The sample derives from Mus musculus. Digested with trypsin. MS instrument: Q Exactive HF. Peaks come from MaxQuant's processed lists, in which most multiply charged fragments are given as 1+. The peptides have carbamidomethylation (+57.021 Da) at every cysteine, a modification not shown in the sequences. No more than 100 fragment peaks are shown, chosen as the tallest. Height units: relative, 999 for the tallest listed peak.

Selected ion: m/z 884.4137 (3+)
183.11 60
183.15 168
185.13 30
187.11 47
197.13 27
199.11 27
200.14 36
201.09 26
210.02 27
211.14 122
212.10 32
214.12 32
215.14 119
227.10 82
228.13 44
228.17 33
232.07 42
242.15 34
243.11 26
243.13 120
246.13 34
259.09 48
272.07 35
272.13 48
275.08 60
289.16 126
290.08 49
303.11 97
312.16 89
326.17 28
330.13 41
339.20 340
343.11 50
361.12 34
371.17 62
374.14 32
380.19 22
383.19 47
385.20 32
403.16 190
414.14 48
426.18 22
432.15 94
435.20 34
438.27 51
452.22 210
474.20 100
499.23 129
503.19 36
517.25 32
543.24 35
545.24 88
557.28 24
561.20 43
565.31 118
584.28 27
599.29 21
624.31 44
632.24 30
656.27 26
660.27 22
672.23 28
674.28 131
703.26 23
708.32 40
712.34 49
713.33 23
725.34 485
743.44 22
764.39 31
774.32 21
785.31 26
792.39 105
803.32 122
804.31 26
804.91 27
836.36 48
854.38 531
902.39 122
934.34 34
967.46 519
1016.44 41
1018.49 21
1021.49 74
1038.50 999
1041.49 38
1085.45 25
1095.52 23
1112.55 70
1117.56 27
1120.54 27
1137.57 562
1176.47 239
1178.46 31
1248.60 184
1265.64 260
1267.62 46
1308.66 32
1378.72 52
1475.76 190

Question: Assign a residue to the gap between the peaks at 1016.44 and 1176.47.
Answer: The spacing of 160.03 matches cysteine (C) with carbamidomethylation, whose residue mass is 160.03.

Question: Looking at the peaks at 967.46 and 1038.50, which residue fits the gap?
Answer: A gap of 71.04 fits alanine (A), residue mass 71.04.

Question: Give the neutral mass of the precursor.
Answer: 2650.219 Da, obtained as 3 × (m/z − 1.00728).

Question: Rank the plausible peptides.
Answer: LECAAEEVNCPLQVALECLYNR
Probability: 99%

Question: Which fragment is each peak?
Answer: 183.15 internal-PL-CO, 185.13 internal-AL, 200.14 internal-QV-CO, 201.09 internal-AE, 211.14 internal-PL, 214.12 internal-VN, 215.14 a2, 228.13 internal-QV, 232.07 internal-CA, 242.15 internal-LQ, 243.13 b2, 259.09 internal-EE, 272.07 internal-EC-H2O, 272.13 y2-NH3, 275.08 internal-NC, 289.16 y2, 290.08 internal-EC, 303.11 internal-CAA, 330.13 internal-AEE, 339.20 internal-PLQ, 343.11 internal-ECA-H2O, 361.12 internal-ECA, 371.17 internal-CPL, 403.16 b3, 432.15 internal-ECAA, 435.20 y3-NH3, 438.27 internal-PLQV, 452.22 y3, 474.20 b4, 499.23 internal-CPLQ, 503.19 internal-EVNC, 517.25 a5, 545.24 b5, 565.31 y4, 624.31 y10-H2O(2+), 656.27 b6-H2O, 674.28 b6, 708.32 y5-NH3, 725.34 y5, 785.31 b7-H2O, 803.32 b7, 836.36 y6-H2O, 854.38 y6, 902.39 b8, 967.46 y7, 1016.44 b9, 1038.50 y8, 1120.54 y9-NH3, 1137.57 y9, 1176.47 b10, 1248.60 y10-NH3, 1265.64 y10, 1378.72 y11, 1475.76 y12

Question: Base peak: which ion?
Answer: The peak at m/z 1038.50 is y8: the last 8 residues (ALECLYNR), charge 1+.

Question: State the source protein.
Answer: Tektin-5 (Tekt5, G5E8A8), residues 177 to 198.